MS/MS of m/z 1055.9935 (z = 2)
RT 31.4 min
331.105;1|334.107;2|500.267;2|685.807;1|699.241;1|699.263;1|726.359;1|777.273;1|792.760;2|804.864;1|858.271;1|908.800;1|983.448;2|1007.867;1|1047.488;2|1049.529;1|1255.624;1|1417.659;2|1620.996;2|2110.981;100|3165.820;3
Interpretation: KEELPEPNDQPYINHC[Carbamidomethyl]K [low]
Observed mass: 2109.972 Da
Annotation: 500.267: b4 | 726.359: b6 | 983.448: y16-NH3^2 | 1047.488: prec-NH3^2 | 2110.981: prec

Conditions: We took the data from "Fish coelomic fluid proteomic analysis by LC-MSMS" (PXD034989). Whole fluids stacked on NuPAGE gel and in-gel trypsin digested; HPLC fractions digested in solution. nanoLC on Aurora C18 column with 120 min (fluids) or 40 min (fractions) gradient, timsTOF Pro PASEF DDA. The digestion used trypsin. Acquired on timsTOF Pro.